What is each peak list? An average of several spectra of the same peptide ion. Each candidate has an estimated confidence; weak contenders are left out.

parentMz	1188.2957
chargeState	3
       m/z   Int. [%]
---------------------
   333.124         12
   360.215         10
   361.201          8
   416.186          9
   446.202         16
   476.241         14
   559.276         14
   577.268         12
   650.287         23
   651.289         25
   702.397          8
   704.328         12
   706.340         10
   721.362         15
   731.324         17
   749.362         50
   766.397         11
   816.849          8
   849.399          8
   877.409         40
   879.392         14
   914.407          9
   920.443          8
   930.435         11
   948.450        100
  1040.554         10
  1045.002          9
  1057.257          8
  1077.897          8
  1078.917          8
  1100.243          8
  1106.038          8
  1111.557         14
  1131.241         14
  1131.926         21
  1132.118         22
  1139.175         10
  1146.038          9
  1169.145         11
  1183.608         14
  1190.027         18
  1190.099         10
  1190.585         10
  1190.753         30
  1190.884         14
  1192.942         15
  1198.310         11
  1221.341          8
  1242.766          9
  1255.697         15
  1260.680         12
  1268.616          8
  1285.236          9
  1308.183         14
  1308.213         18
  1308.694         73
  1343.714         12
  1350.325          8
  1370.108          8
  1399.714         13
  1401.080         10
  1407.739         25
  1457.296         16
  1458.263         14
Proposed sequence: TAC(cam)LGFVQAPGQAPAAVIGGFQLENHLLLLDVDK, 90%
Elemental formula: C161H256N42O47S | Calculated monoisotopic mass: 3561.8654 Da | Order not fixed by the main ion series: T1-C3, G5-F6, P10-L23, E24-L28, V32-K34
Peak assignments: [(333.124, "b3"), (361.201, "y3"), (446.202, "b4"), (476.241, "y4"), (650.287, "b6"), (702.397, "y6"), (721.362, "a7"), (731.324, "b7-18"), (749.362, "b7"), (766.397, "y13-18^2+"), (877.409, "b8"), (930.435, "b9-18"), (948.450, "b9"), (1308.213, "y25^2+"), (1308.694, "y11"), (1343.714, "y26^2+"), (1407.739, "y27^2+"), (1457.296, "y28^2+")]

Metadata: The sample analysed here came from Zea mays. Dissociation method: CID.